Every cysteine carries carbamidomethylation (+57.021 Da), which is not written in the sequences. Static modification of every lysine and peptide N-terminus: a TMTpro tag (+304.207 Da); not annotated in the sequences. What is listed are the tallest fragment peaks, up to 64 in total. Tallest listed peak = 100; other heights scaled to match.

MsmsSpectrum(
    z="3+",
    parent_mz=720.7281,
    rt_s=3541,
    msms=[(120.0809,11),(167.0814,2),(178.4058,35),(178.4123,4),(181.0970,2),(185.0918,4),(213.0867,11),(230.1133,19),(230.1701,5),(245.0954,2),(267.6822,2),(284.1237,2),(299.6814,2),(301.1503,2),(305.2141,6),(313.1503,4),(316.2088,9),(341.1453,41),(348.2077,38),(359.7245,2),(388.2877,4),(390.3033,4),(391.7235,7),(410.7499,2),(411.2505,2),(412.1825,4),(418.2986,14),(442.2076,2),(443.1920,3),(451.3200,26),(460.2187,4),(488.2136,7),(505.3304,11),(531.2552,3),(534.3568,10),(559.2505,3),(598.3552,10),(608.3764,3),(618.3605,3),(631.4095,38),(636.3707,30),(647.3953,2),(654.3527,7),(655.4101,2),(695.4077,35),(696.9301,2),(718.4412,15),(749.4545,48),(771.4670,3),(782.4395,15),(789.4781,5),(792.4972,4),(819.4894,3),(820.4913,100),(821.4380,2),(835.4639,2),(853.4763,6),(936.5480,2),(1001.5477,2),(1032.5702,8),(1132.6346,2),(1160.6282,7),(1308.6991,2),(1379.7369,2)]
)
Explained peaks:
451.3200: y(1) +K
598.3552: y(2) +M(+15.99)
299.6814: y(2)++
695.4077: y(3) +P
348.2077: y(3)++
782.4395: y(4) +S
391.7235: y(4)++
853.4763: y(5) +A
418.2986: b(1) +I
505.3304: b(2) +S
636.3707: b(3) +M
749.4545: b(4) +L
820.4913: b(5) +A
1032.5702: b(7) +PD
1160.6282: b(8) +Q
534.3568: y(2)-CH4SO
267.6822: y(2)-CH4SO++
631.4095: y(3)-CH4SO
316.2088: y(3)-CH4SO++
718.4412: y(4)-CH4SO
359.7245: y(4)-CH4SO++
789.4781: y(5)-CH4SO
835.4639: y(5)-H2O
936.5480: y(6)-CH4SO
618.3605: b(3)-H2O
390.3033: a(1)
608.3764: a(3)
792.4972: a(5)
1132.6346: a(8)
167.0814: internal-SP-H2O
185.0918: internal-SP
213.0867: internal-PD
245.0954: internal-PM(+15.99)
284.1237: internal-APD
341.1453: internal-PDQ
412.1825: internal-APDQ
488.2136: internal-PDQF
559.2505: internal-PDQFA
120.0809: immonium F
305.2141: cleaved tag
Plausible peptides:
  ISMLAPDQFASPM(+15.99)K, probability 99%
Mods: oxidation on M13 | Formula: C84[13C]14H160N18[15N]4O27S2 | Calculated mass: 2159.1616 Da | Error: +0.4 ppm | Intensity explained: 83% | Bond coverage: 12 of 13 | Taxon: Homo sapiens | Peptide ends: one end was not made by the enzyme | Residues the ladder does not order: P6-D7

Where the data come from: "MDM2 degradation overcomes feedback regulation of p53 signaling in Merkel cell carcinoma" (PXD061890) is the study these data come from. In terms of species, the sample is from Homo sapiens. Cells lysed in 8 M urea/EPPS, reduced (TCEP), alkylated (iodoacetamide), methanol-chloroform precipitated, trypsin digested, TMT labelled and fractionated; analysed on Orbitrap Fusion Lumos. Digestion protease: trypsin. MS2 spectra: HCD, acquired on Orbitrap Fusion Lumos.